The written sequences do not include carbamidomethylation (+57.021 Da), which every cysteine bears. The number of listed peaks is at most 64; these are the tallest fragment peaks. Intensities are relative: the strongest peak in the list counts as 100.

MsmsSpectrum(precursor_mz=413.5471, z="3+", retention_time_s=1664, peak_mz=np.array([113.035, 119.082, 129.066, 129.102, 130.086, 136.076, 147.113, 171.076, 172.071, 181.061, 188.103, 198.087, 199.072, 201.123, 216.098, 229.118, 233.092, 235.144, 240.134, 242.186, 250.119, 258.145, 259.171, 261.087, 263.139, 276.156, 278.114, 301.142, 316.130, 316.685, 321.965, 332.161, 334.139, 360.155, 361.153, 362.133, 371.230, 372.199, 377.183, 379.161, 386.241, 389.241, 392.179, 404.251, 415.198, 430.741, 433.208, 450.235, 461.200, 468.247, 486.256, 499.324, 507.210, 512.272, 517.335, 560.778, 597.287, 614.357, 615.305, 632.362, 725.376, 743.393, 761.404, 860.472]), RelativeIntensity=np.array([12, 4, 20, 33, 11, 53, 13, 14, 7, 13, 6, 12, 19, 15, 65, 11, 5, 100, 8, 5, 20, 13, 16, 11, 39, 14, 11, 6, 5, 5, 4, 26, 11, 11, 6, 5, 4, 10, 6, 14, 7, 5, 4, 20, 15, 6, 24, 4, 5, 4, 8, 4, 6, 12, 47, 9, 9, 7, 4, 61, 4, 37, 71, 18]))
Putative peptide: TNYVEN[+0.9840]LKEK (firm)
PTMs: deamidation on N6; Chemical formula: C54H87N13O20; Precursor mass error: +0.4 ppm; Bond coverage: 8 of 9; Protein: Outer dynein arm-docking complex subunit 4 (ODAD4, Q96NG3); Protein's organism: Homo sapiens; Measured neutral mass: 1237.619 Da; Stretches of unproven order: T1-N2
Assigned peaks:
mz,ion
235.144,int(YV-28)
761.404,y6
216.098,b2
632.362,y5
136.076,Imm-Y
517.335,y4
263.139,int(YV)
743.393,y6-18
129.102,y1-18
250.119,int(NY-28)
404.251,y3
199.072,b2-17
860.472,y7
259.171,y4^2
201.123,int(VE-28)
379.161,b3
276.156,y2
258.145,y2-18
147.113,y1
512.272,y8^2
198.087,b2-18
278.114,int(NY)
130.086,y1-17
229.118,int(VE)
372.199,y6-18^2
560.778,y9-17^2
486.256,int(EN[+0.9840]LK)
614.357,y5-18
386.241,y3-18
377.183,int(NYV)
188.103,a2
430.741,y7^2
507.210,int(YVEN[+0.9840])
361.153,b3-18
362.133,b3-17
316.685,y5^2
461.200,b4-17
242.186,int(LK)
371.230,int(LKE)
392.179,int(YVE)
499.324,y4-18

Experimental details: Organism: Homo sapiens. Cleavage enzyme: trypsin. Fragmentation technique: HCD.